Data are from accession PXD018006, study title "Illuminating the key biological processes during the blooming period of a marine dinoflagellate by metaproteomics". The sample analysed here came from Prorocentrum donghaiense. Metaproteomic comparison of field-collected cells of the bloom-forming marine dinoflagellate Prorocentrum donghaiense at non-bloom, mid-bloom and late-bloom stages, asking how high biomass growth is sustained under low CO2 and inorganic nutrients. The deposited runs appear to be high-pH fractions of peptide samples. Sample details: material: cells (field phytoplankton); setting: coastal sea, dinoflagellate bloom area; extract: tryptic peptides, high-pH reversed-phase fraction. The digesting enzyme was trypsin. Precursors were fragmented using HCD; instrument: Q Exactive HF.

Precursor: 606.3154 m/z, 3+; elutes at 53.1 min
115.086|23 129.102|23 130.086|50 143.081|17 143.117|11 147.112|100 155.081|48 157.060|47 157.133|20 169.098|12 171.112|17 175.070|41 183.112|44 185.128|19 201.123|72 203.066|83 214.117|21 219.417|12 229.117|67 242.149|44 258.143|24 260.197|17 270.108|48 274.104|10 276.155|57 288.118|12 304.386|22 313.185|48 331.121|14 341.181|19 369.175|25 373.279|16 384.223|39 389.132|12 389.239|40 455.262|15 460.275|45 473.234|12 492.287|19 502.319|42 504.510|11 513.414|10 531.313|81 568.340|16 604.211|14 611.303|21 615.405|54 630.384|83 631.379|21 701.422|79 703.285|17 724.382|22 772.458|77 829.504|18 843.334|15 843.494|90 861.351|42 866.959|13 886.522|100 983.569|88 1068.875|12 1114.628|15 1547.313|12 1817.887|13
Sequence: SDADTNVSALAAAVAAIEK, 0.99
Error: +1.6 ppm
Intensity explained: 57%
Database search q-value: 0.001
Measured neutral mass: 1815.924 Da
Marked peaks:
  147.112 y1
  276.155 y2
  389.239 y3
  460.275 y4
  531.313 y5
  630.384 y6
  701.422 y7
  772.458 y8
  843.494 y9
  1114.628 y12
  203.066 b2
  274.104 b3
  389.132 b4
  604.211 b6
  703.285 b7
  861.351 b9
  129.102 y1-H2O
  130.086 y1-NH3
  258.143 y2-H2O
  843.334 b9-H2O
  175.070 a2
  115.086 int(AA-CO)
  143.081 int(AA)
  143.117 int(AV-CO)
  157.133 int(AL-CO)
  171.112 int(AV)
  185.128 int(AL)
  214.117 int(NV)
  242.149 int(AAV)
  270.108 int(ADT-H2O)
  288.118 int(ADT)
  313.185 int(AAAV)